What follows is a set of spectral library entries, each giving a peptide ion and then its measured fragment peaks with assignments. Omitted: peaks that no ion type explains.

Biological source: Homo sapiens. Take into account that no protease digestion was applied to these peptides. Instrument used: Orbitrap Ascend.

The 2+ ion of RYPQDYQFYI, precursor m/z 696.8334
<peaks>
mass:120.081, ab:0.30, annotation:Imm-F
mass:132.102, ab:0.04, annotation:y1
mass:136.076, ab:0.72, annotation:Imm-Y
mass:283.145, ab:0.18, annotation:int. FY-CO
mass:292.130, ab:0.06, annotation:int. YQ
mass:295.165, ab:0.24, annotation:y2
mass:311.139, ab:0.05, annotation:int. FY
mass:412.192, ab:0.07, annotation:b6++
mass:549.753, ab:0.17, annotation:b8++
mass:660.312, ab:0.24, annotation:b5
mass:823.376, ab:0.17, annotation:b6
mass:923.440, ab:0.09, annotation:a7
mass:951.432, ab:0.77, annotation:b7
mass:1070.509, ab:0.49, annotation:a8
mass:1098.504, ab:1.00, annotation:b8
mass:1261.561, ab:0.07, annotation:b9
</peaks>
How sure: very high

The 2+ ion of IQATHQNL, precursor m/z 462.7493
<peaks>
mass:110.071, ab:0.08, annotation:Imm-H
mass:225.124, ab:0.19, annotation:b2-NH3
mass:239.114, ab:0.05, annotation:int. TH
mass:242.150, ab:0.36, annotation:b2
mass:266.125, ab:0.13, annotation:int. HQ
mass:310.151, ab:0.10, annotation:int. ATH
mass:313.185, ab:0.06, annotation:b3
mass:356.194, ab:0.08, annotation:y3-H2O
mass:374.204, ab:0.08, annotation:y3
mass:438.210, ab:0.29, annotation:int. QATH
mass:511.263, ab:0.26, annotation:y4
mass:612.311, ab:0.16, annotation:y5
mass:665.339, ab:0.08, annotation:y6-H2O
mass:666.322, ab:0.29, annotation:y6-NH3
mass:679.353, ab:0.05, annotation:b6
mass:683.348, ab:1.00, annotation:y6
mass:776.367, ab:0.19, annotation:b7-NH3
mass:793.397, ab:0.49, annotation:b7
mass:794.381, ab:0.90, annotation:y7-NH3
mass:811.407, ab:0.31, annotation:y7
</peaks>
How sure: very high